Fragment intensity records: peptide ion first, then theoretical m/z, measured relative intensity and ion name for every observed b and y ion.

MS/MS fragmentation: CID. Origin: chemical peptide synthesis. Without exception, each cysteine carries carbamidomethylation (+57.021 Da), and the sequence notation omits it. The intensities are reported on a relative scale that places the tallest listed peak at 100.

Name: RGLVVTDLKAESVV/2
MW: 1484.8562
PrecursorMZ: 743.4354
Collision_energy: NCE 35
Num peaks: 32
214.130 1 b2
217.155 1 y2
304.187 1 y3
327.214 4 b3
371.216 2 b7^2
373.226 1 y7^2
426.282 17 b4
433.229 1 y4
481.264 1 y9^2
491.806 5 b9^2
504.266 4 y5
525.351 45 b5
527.324 19 b10^2
580.332 2 y11^2
591.846 50 b11^2
626.398 66 b6
632.361 9 y6
635.362 18 b12^2
636.874 3 y12^2
665.385 3 y13^2
684.896 100 b13^2
854.509 98 b8
860.472 2 y8
961.520 4 y9
982.604 49 b9
1053.641 13 b10
1060.589 2 y10
1159.657 1 y11
1182.684 7 b11
1269.716 1 b12
1272.741 1 y12
1329.762 1 y13

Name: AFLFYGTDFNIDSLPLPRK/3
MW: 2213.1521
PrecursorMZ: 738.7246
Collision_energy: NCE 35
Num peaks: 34
219.113 3 b2
257.179 1 y4^2
303.214 1 y2
305.705 1 y5^2
332.197 12 b3
362.247 1 y6^2
400.267 1 y3
405.763 1 y7^2
463.277 1 y8^2
479.265 9 b4
513.351 1 y4
519.819 1 y9^2
576.840 1 y10^2
610.404 3 y5
642.329 16 b5
650.375 5 y11^2
699.350 3 b6
707.888 6 y12^2
723.488 2 y6
758.412 15 y13^2
786.923 89 y14^2
800.398 2 b7
810.520 2 y7
868.454 100 y15^2
925.547 1 y8
1034.531 6 b18^2
1038.631 1 y9
1062.493 1 b9
1072.065 1 y18^2
1152.674 1 y10
1176.536 1 b10
1289.620 1 b11
1299.742 1 y11
1604.763 1 b14

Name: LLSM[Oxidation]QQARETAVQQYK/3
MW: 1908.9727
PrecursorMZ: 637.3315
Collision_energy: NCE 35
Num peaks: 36
227.175 4 b2
310.176 1 y2
314.207 1 b3
333.184 1 y5^2
419.227 1 y7^2
438.235 2 y3
461.243 1 b4
472.753 2 b8^2
483.748 1 y8^2
537.274 4 b9^2
561.799 12 y9^2
566.293 5 y4
587.798 6 b10^2
589.301 3 b5
597.317 5 y10^2
623.316 6 b11^2
661.347 3 y11^2
665.362 7 y5
672.851 1 b12^2
717.360 2 b6
725.376 5 y12^2
736.399 7 y6
788.397 1 b7
798.894 6 y13^2
800.909 2 b14^2
837.446 3 y7
842.410 100 y14^2
882.441 3 b15^2
898.952 5 y15^2
944.498 1 b8
966.489 2 y8
1073.541 1 b9
1174.589 1 b10
1193.627 1 y10
1245.626 1 b11
1344.694 1 b12

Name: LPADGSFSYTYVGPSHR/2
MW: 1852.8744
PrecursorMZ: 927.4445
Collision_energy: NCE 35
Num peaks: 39
282.181 1 b3
312.178 2 y2
397.208 9 b4
399.210 1 y3
454.230 2 b5
458.735 1 y8^2
496.263 18 y4
540.267 1 y9^2
541.262 1 b6
553.284 100 y5
583.783 1 y10^2
652.353 42 y6
657.317 2 y11^2
688.330 4 b7
700.833 1 y12^2
729.344 26 y13^2
775.362 3 b8
786.857 18 y14^2
815.416 32 y7
822.376 15 y15^2
840.389 1 b16^2
870.902 60 y16^2
916.464 33 y8
938.425 2 b9
1039.473 3 b10
1079.527 34 y9
1166.559 56 y10
1202.536 7 b11
1301.605 24 b12
1313.627 28 y11
1358.626 3 b13
1400.659 10 y12
1455.679 1 b14
1457.681 30 y13
1542.711 1 b15
1572.708 11 y14
1643.745 12 y15
1679.770 9 b16
1740.798 1 y16

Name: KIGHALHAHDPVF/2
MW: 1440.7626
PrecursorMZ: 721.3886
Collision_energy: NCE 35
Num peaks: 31
242.186 1 b2
265.155 2 y2
299.208 1 b3
362.207 28 y3
379.227 1 b7^2
436.267 3 b4
468.240 1 y8^2
477.234 8 y4
483.275 2 b9^2
507.304 3 b5
540.789 19 b10^2
572.288 1 y10^2
589.315 7 b11^2
600.799 11 y11^2
614.293 8 y5
620.388 9 b6
638.849 97 b12^2
657.341 13 y12^2
685.330 9 y6
757.447 11 b7
822.389 10 y7
828.484 11 b8
935.473 5 y8
965.543 18 b9
1006.510 6 y9
1080.570 100 b10
1143.569 2 y10
1177.623 1 b11
1200.591 5 y11
1276.691 1 b12
1313.675 1 y12

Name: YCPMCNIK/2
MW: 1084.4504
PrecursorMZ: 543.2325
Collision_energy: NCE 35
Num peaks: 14
260.197 1 y2
324.101 36 b2
333.159 1 y5^2
374.240 1 y3
381.685 2 y6^2
421.154 1 b3
461.701 3 y7^2
534.270 11 y4
552.195 1 b4
665.311 1 y5
762.364 100 y6
826.268 1 b6
922.394 1 y7
939.352 1 b7

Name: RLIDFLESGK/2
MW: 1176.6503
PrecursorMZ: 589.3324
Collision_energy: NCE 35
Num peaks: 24
204.134 8 y2
267.150 1 y5^2
270.192 2 b2
291.166 44 y3
323.190 1 b5^2
379.732 1 b6^2
383.277 6 b3
420.209 9 y4
444.253 1 b7^2
454.740 1 y8^2
487.769 1 b8^2
498.303 100 b4
511.282 1 y9^2
516.280 1 b9^2
533.293 6 y5
645.372 16 b5
680.361 74 y6
758.456 31 b6
795.388 6 y7
887.499 76 b7
908.472 3 y8
974.531 18 b8
1021.556 5 y9
1031.552 21 b9

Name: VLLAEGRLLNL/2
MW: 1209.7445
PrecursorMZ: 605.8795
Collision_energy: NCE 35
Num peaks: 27
213.160 14 b2
246.145 29 y2
326.244 11 b3
343.221 1 y6^2
359.229 7 y3
370.227 1 b7^2
397.281 9 b4
407.743 1 y7^2
426.769 5 b8^2
443.261 1 y8^2
472.313 6 y4
483.311 22 b9^2
499.803 36 y9^2
526.324 27 b5
540.332 84 b10^2
556.345 5 y10^2
583.345 9 b6
628.414 4 y5
685.436 32 y6
739.446 10 b7
814.478 26 y7
852.530 18 b8
885.515 31 y8
965.614 100 b9
998.599 27 y9
1079.657 4 b10
1111.683 1 y10

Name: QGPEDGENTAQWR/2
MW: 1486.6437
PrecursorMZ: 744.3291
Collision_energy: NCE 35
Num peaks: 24
283.140 1 b3
361.198 55 y2
412.183 2 b4
481.228 1 y8^2
489.257 55 y3
527.210 17 b5
560.294 46 y4
584.231 1 b6
651.789 65 y11^2
661.342 30 y5
680.300 11 y12^2
713.274 5 b7
775.385 50 y6
827.317 1 b8
904.427 14 y7
928.364 2 b9
961.449 100 y8
999.401 3 b10
1076.476 32 y9
1127.460 5 b11
1205.518 1 y10
1302.571 5 y11
1313.539 5 b12
1359.592 1 y12

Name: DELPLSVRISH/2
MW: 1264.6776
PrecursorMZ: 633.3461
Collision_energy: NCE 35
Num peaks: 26
243.109 2 y2
245.077 14 b2
306.185 1 y5^2
349.701 1 y6^2
356.193 2 y3
358.161 5 b3
406.243 2 y7^2
454.769 100 y8^2
455.214 100 b4
511.311 36 y9^2
512.294 11 y4
512.295 11 b9^2
555.811 1 b10^2
568.298 3 b5
575.833 12 y10^2
611.362 10 y5
655.330 2 b6
698.394 24 y6
754.398 3 b7
811.478 9 y7
908.531 68 y8
910.499 5 b8
1021.615 2 y9
1023.583 6 b9
1110.615 13 b10
1150.658 1 y10

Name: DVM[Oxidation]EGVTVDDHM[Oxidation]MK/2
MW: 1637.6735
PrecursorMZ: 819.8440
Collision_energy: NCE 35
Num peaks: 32
278.153 2 y2
362.138 8 b3
425.189 6 y3
446.189 1 y7^2
491.181 6 b4
496.712 2 y8^2
546.247 1 y9^2
548.202 20 b5
562.248 17 y4
574.757 6 y10^2
607.753 2 b11^2
639.279 10 y11^2
647.271 21 b6
677.275 18 y5
681.271 24 b12^2
712.796 51 y12^2
746.791 8 b13^2
748.318 14 b7
762.331 34 y13^2
792.302 56 y6
847.387 5 b8
891.370 54 y7
962.414 2 b9
992.418 100 y8
1077.440 2 b10
1091.486 14 y9
1148.507 29 y10
1214.499 8 b11
1277.550 14 y11
1361.535 4 b12
1424.585 2 y12
1492.575 5 b13

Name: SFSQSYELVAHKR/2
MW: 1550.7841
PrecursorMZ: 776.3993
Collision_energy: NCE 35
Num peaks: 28
235.108 5 b2
303.214 17 y2
322.140 3 b3
362.235 4 y6^2
440.273 36 y3
450.198 2 b4
508.288 5 y8^2
511.310 100 y4
537.230 6 b5
551.804 8 y9^2
610.378 49 y5
615.833 16 y10^2
625.296 2 b11^2
659.349 74 y11^2
689.344 3 b12^2
700.294 4 b6
723.462 66 y6
829.336 3 b7
852.505 53 y7
942.420 7 b8
1015.568 50 y8
1041.489 8 b9
1102.600 61 y9
1112.526 4 b10
1230.659 8 y10
1249.585 12 b11
1317.691 12 y11
1377.680 27 b12

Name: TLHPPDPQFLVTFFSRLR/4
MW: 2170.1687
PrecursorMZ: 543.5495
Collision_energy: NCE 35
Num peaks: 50
175.119 1 y1
215.139 2 b2
225.129 1 b4^2
266.172 1 y4^2
288.203 1 y2
309.512 1 y7^3
331.169 8 b6^2
339.706 1 y5^2
342.535 1 y8^3
352.198 5 b3
379.695 3 b7^2
380.229 4 y9^3
413.240 4 y6^2
429.252 17 y10^3
443.725 26 b8^2
449.251 1 b4
463.764 14 y7^2
471.938 1 y11^3
513.298 47 y8^2
517.259 25 b9^2
531.336 1 y4
546.303 1 b5
569.840 28 y9^2
573.801 6 b10^2
574.982 2 y14^3
607.333 9 y15^3
623.335 3 b11^2
628.665 1 b16^3
643.374 100 y10^2
661.330 55 b6
666.360 1 b17^3
678.405 1 y5
690.714 3 y17^3
707.404 7 y11^2
747.393 4 b13^2
755.930 11 y12^2
758.383 2 b7
813.444 1 y13^2
820.927 1 b14^2
825.473 1 y6
864.443 1 b15^2
886.442 6 b8
910.496 1 y15^2
926.521 1 y7
942.494 1 b16^2
999.036 1 b17^2
1033.510 1 b9
1035.568 1 y17^2
1146.594 1 b10
1245.663 1 b11

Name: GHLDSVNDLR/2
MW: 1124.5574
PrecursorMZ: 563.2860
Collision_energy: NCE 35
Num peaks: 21
175.119 4 y1
195.088 41 b2
288.203 100 y2
308.172 35 b3
362.175 1 b7^2
403.230 3 y3
419.688 1 b8^2
423.199 17 b4
466.246 1 y8^2
476.230 1 b9^2
510.231 6 b5
517.273 13 y4
534.775 9 y9^2
609.299 10 b6
616.341 9 y5
703.373 31 y6
723.342 3 b7
818.400 82 y7
838.369 95 b8
931.484 99 y8
951.453 5 b9